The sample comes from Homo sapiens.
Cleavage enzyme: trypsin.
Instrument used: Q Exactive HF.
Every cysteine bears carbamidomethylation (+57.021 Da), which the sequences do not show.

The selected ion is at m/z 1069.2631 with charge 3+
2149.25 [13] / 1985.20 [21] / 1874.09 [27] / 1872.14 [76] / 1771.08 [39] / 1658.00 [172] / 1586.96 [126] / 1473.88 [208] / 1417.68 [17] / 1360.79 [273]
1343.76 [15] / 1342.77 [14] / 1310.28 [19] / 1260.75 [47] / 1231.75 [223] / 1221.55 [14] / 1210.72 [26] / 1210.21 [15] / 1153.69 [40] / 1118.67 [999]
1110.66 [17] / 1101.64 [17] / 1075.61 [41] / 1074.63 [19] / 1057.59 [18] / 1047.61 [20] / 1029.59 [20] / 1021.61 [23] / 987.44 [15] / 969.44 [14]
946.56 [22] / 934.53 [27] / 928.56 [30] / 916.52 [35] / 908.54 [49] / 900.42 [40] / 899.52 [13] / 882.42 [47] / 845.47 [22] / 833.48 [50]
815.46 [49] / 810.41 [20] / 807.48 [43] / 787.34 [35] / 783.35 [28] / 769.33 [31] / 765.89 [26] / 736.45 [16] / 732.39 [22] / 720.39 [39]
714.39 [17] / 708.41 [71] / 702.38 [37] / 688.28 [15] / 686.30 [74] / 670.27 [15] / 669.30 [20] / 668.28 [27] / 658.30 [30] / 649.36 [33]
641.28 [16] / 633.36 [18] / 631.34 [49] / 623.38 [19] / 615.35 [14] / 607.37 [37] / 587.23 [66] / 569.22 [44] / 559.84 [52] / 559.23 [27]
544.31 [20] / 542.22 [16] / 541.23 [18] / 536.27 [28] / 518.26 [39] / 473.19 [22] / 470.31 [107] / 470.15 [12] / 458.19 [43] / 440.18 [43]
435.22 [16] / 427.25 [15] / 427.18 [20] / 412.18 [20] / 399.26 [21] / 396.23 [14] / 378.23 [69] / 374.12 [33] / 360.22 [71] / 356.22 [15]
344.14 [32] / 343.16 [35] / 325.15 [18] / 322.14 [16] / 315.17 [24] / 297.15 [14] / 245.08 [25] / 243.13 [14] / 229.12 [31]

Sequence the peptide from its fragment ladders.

The neutral mass of the precursor (m/z 1069.2631, 3+) is 3204.767 Da.

y series, C-terminal end first, starting from the mass of water plus a proton (19.018):
y(n) 470.31: +451.29 = a stretch that the mass alone does not identify
y(n) 607.37: +137.06 = H
y(n) 708.41: +101.04 = T
y(n) 807.48: +99.07 = V
y(n) 908.54: +101.06 = T
y(n) 1021.61: +113.07 = L/I
y(n) 1118.67: +97.06 = P
y(n) 1231.75: +113.08 = L/I
y(n) 1360.79: +129.04 = E
y(n) 1473.88: +113.09 = L/I
y(n) 1586.96: +113.08 = L/I
y(n) 1658.00: +71.04 = A
y(n) 1771.08: +113.08 = L/I
y(n) 1872.14: +101.06 = T
From the final y ion to the whole peptide (MH+): 1333.63 = a stretch that the mass alone does not identify

Starting from a proton (1.007), the b series reads from the N-terminus:
b(n) 343.16: +342.15 = a stretch that the mass alone does not identify
b(n) 458.19: +115.03 = D
b(n) 587.23: +129.04 = E
b(n) 686.30: +99.07 = V
b(n) 787.34: +101.04 = T
b(n) 900.42: +113.08 = L/I
b(n) 987.44: +87.02 = S
b(n) 1221.55: +234.11 = a mass that would fit A + Y, or F + S, or H + P

From b 1221.55, y 1872.14 and the neutral mass: 113.09 = L/I

That gives {342.15}DEVTLS{234.11}LTLALLELPLTVTH{451.29}; these steps do not settle the rest. Each L may be isoleucine.

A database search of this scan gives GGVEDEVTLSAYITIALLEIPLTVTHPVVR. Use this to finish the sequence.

342.15: GGVE, 342.154 by calculation
234.11: AY, 234.100 by calculation
451.29: PVVR, 451.291 by calculation
Peptide mass: 3204.765 Da (calculated).

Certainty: 99%
Matched peaks:
1118.67,y10
1360.79,y12
1231.75,y11
1473.88,y13
1658.00,y15
1586.96,y14
470.31,y4
1872.14,y17
686.30,b7
708.41,y6
587.23,b6
559.84,y10^2+
908.54,y8
882.42,b9-H2O
1260.75,y23^2+
569.22,b6-H2O
458.19,b5
807.48,y7
440.18,b5-H2O
1153.69,y21^2+
900.42,b9
1771.08,y16
607.37,y5
343.16,b4
787.34,b8
374.12,internal-EDE
344.14,internal-VED
229.12,internal-VE
769.33,b8-H2O
559.23,a6
668.28,b7-H2O
1210.72,y22^2+ M+1
245.08,internal-ED
315.17,a4
1021.61,y9
473.19,internal-VEDE
1985.20,y18
399.26,internal-ITIA
1074.63,y19^2+
1310.28,y24^2+
325.15,b4-H2O
1417.68,b14-H2O
1101.64,y10-NH3
435.22,internal-LSAY
322.14,internal-SAY
1210.21,y22^2+
427.25,internal-ALLE
356.22,internal-LLE
1343.76,y12-NH3
987.44,b10
1221.55,b12
969.44,b10-H2O
1342.77,y12-H2O
243.13,internal-LE